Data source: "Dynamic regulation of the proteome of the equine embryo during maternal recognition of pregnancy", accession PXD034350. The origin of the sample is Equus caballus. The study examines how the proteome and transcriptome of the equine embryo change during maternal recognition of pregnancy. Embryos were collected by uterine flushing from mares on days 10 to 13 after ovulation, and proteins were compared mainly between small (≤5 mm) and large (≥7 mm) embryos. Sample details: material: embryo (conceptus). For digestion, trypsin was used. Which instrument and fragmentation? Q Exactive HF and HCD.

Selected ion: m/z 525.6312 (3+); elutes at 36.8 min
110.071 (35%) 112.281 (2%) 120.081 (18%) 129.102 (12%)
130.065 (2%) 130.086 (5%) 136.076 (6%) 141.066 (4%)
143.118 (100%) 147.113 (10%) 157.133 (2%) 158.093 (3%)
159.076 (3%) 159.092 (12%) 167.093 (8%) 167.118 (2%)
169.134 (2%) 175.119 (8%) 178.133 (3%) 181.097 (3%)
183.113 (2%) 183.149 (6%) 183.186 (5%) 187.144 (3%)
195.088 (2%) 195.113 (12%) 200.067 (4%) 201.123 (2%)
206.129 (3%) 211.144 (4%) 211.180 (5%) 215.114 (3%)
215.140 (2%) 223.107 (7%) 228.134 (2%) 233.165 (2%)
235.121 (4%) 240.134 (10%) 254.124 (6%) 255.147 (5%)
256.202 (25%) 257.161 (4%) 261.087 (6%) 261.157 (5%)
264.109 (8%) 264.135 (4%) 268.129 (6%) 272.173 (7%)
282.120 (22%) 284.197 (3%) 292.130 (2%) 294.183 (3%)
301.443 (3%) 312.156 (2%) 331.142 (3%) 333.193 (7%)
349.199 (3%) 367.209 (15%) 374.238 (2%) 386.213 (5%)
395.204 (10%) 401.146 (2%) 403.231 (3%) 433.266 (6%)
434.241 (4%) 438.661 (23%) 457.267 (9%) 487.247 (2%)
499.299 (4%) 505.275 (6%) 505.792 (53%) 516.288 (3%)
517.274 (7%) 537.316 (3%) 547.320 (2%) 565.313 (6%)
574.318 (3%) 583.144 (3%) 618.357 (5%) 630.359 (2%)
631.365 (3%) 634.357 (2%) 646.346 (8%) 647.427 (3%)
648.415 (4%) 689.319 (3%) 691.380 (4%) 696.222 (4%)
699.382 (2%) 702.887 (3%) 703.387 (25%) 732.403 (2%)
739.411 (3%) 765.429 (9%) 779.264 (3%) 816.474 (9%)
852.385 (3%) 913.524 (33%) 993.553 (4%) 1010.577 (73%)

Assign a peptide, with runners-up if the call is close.
(cam)-ILSGHPPLGFLNPR
Certainty: 90%

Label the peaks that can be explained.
{"110.07": "immonium H", "120.08": "immonium F", "143.12": "a1+", "158.09": "y1-NH3+", "167.09": "GH-CO internal", "167.12": "PP-CO internal", "175.12": "y1+", "183.11": "LS-H2O internal", "183.15": "PL-CO internal", "195.09": "GH internal", "195.11": "PP internal", "201.12": "LS internal", "211.14": "PL internal", "228.13": "LN internal", "233.17": "FL-CO internal", "235.12": "HP internal", "255.15": "y2-NH3+", "256.20": "a2+", "261.16": "FL internal", "264.11": "SGH-H2O internal", "272.17": "y2+", "282.12": "SGH internal", "284.20": "b2+", "386.21": "y3+", "395.20": "LSGH internal", "457.27": "y8++", "499.30": "y4+", "505.79": "y9++", "537.32": "a5+", "565.31": "b5+", "574.32": "y10++", "646.35": "y12++", "702.89": "y13++", "703.39": "y6+", "816.47": "y7+", "913.52": "y8+", "993.55": "y9-NH3+", "1010.58": "y9+"}

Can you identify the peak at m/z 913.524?
Ion: y8+. m/z: 913.524. Corresponds to the last 8 residues (PLGFLNPR), charge 1+.

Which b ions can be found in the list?
b2 and b5.